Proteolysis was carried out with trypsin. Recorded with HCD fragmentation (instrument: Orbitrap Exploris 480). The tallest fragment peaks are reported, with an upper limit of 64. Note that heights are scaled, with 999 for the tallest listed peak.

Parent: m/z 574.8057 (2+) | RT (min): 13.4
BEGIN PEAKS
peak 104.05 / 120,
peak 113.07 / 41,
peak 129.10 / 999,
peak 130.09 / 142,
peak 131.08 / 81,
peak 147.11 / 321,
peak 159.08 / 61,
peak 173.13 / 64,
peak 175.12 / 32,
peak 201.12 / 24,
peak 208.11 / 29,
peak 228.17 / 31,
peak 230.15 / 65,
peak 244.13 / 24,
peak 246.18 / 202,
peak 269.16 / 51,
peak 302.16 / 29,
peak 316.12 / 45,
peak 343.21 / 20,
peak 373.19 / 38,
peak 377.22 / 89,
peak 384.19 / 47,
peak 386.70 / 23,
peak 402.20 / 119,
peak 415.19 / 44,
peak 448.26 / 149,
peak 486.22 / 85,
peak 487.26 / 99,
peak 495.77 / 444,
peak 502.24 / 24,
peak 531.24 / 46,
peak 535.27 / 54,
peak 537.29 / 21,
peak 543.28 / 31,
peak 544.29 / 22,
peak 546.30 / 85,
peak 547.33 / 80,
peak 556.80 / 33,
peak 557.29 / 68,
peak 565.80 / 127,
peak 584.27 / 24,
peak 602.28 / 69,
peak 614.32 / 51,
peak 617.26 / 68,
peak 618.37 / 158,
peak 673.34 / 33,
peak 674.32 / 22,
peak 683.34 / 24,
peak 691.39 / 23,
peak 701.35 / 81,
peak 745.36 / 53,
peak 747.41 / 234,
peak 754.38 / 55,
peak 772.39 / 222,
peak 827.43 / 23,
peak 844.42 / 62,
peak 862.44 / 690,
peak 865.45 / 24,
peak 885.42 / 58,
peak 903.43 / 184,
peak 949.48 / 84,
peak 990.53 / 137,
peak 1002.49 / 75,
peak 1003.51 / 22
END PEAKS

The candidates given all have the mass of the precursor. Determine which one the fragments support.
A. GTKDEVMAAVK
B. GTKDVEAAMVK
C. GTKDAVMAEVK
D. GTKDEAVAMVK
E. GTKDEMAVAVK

Candidate D.

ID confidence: confident
Peak labels:
| m/z | ion |
|---|---|
| 104.05 | imm. M |
| 129.10 | y_1-H2O |
| 130.09 | y_1-NH3 |
| 131.08 | a_2 |
| 147.11 | y_1 |
| 159.08 | b_2 |
| 228.17 | y_2-H2O |
| 230.15 | TK internal |
| 244.13 | KD internal |
| 246.18 | y_2 |
| 269.16 | b_3-H2O |
| 302.16 | VAM internal |
| 316.12 | DEA internal |
| 373.19 | AVAM internal |
| 377.22 | y_3 |
| 384.19 | b_4-H2O |
| 386.70 | b_8++ |
| 402.20 | b_4 |
| 415.19 | DEAV internal |
| 448.26 | y_4 |
| 487.26 | y_9-NH3++ |
| 495.77 | y_9++ |
| 531.24 | b_5 |
| 537.29 | y_10-H2O++ |
| 546.30 | y_10++ |
| 547.33 | y_5 |
| 565.80 | p-H2O++ |
| 584.27 | b_6-H2O |
| 602.28 | b_6 |
| 618.37 | y_6 |
| 683.34 | b_7-H2O |
| 701.35 | b_7 |
| 747.41 | y_7 |
| 754.38 | b_8-H2O |
| 772.39 | b_8 |
| 844.42 | y_8-H2O |
| 862.44 | y_8 |
| 885.42 | b_9-H2O |
| 903.43 | b_9 |
| 990.53 | y_9 |
| 1002.49 | b_10 |